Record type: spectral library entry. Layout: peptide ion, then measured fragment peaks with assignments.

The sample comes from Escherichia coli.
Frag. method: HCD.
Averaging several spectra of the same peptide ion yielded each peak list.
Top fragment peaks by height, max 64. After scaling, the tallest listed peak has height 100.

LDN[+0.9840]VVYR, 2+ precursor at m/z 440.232
70.029:1.5
70.066:7.5
72.081:15.5 <imm V>
74.061:4.4
84.045:5.7
84.081:8.4
86.097:100.0 <imm L/I>
87.056:1.6
88.040:1.8 <imm D>
101.071:4.4
102.055:3.6
104.053:1.5
110.071:5.6
112.087:1.3 <imm R-NH3>
115.087:1.3
120.081:6.3
129.066:2.0
129.102:11.7
130.086:4.1
136.076:8.2 <imm Y>
141.066:1.9
141.102:1.2
143.118:7.3
147.113:5.5
155.081:1.2
157.133:2.9
158.092:2.9 <y1-NH3+>
159.077:2.1
159.092:3.4
169.097:1.2
169.133:1.6
171.076:2.0
171.113:2.1
173.092:2.1
173.128:1.0
175.119:15.2 <y1+>
183.113:9.6
185.165:1.2
186.124:1.8
187.108:4.8 <int. N[+0.9840]V-CO>
187.143:6.3
197.128:2.0
201.123:13.8 <a2+>
215.103:1.3 <int. N[+0.9840]V>
215.139:4.4
219.080:1.9
228.135:1.7
229.118:8.5 <b2+>
249.160:1.3
284.125:1.5
321.155:4.6 <y2-NH3+>
338.182:3.8 <y2+>
393.199:2.8
397.209:1.3
420.225:1.2 <y3-NH3+>
437.250:11.0 <y3+>
442.734:3.3
499.276:3.4
536.319:12.3 <y4+>
634.319:1.8 <y5-NH3+>
651.346:19.2 <y5+>
748.365:2.6 <y6-H2O+>
765.391:3.8
766.370:12.4 <y6+>
Probability: 0.99

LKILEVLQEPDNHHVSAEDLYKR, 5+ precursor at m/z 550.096
193.099:63.3
195.077:9.6
199.181:18.7 <int. IL-CO>
201.124:11.9
212.104:11.6
213.088:17.5 <int. PD>
213.161:9.9 <int. VL>
221.094:23.1
227.176:15.6 <int. IL>
230.114:20.0 <int. QE-CO>
240.099:11.9 <int. QE-H2O>
241.082:12.5
242.151:19.7 <int. LQ>
242.187:15.7 <b2+>
243.134:9.6 <int. LE>
258.110:18.2 <int. QE>
290.186:11.9 <y4++>
301.128:11.9
303.215:10.4 <y2+>
347.699:9.8 <y5++>
350.663:9.9
355.272:12.7 <b3+>
356.221:14.9 <int. ILE>
420.959:14.2
421.214:10.7
466.279:25.5 <y3+>
480.981:10.2
490.250:12.3 <y12+++>
491.255:17.2 <y8++>
540.796:12.4 <y9++>
541.776:12.7
551.732:10.8
554.940:10.2
555.271:14.7
560.943:100.0 <y14+++>
579.365:29.5 <y4+>
583.385:18.5
592.281:11.4
597.401:26.7 <b5+>
597.954:54.3
601.248:17.5 <int. PDNHH>
602.355:13.6
609.321:22.1 <y10++>
611.382:15.4
634.968:15.3
640.641:26.2
640.971:69.8
673.339:15.5
677.850:10.7 <y11++>
686.396:12.4
694.391:29.1 <y5+>
696.469:79.5 <b6+>
712.281:11.0
734.870:13.8 <y12++>
792.386:14.9 <y13++>
809.553:19.5 <b7+>
823.435:22.0 <y6+>
840.911:62.8 <y14++>
879.466:17.0
894.471:24.4 <y7+>
896.431:11.1 <y15-H2O++>
981.503:77.8 <y8+>
1080.573:27.0 <y9+>
1217.632:13.0 <y10+>
Probability: 0.99

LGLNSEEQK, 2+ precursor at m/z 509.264
72.081:8.1
84.045:3.8 <imm E-H2O>
84.081:5.2 <imm K-NH3>
86.097:100.0 <imm L/I>
87.056:1.8 <imm N>
101.071:3.3 <imm Q>
102.055:6.1 <imm E>
110.072:14.5
120.081:3.6
129.066:2.9
129.102:19.3 <y1-H2O+>
130.086:9.6 <y1-NH3+>
136.076:6.9
143.118:23.4 <a2+>
147.076:1.6
147.113:15.4 <y1+>
171.113:23.5 <b2+>
175.119:9.3
183.113:6.9
185.165:4.4
195.077:3.3
199.180:3.7
200.139:1.8 <int. LN-CO>
202.082:4.5 <int. NS>
211.108:2.1
211.180:1.0
212.103:1.7
217.082:3.4 <int. SE>
218.150:2.1
223.107:1.4
228.134:6.8 <int. LN>
239.150:2.4
239.175:1.6
240.098:2.6 <int. EQ-H2O>
240.134:6.9
241.082:1.7 <int. EE-H2O>
257.161:8.2 <y2-H2O+>
258.109:3.1 <int. EQ>
258.145:12.6 <y2-NH3+>
259.092:1.5 <int. EE>
275.171:11.7 <y2+>
284.197:2.7 <b3+>
285.155:3.4 <int. GLN>
301.785:4.2
331.125:2.9 <int. NSE>
346.124:2.9 <int. SEE>
353.219:2.2
369.177:4.5
372.188:1.1 <int. GLNS>
386.203:10.7 <y3-H2O+>
404.214:7.0 <y3+>
460.167:3.5 <int. NSEE>
515.247:2.7 <y4-H2O+>
533.256:6.1 <y4+>
602.279:2.2 <y5-H2O+>
620.288:19.1 <y5+>
630.274:2.5
716.322:2.0 <y6-H2O+>
717.305:9.1 <y6-NH3+>
734.331:27.5 <y6+>
742.411:4.3
847.415:6.9 <y7+>
887.413:5.4 <y8-NH3+>
904.436:23.7 <y8+>
Probability: 0.99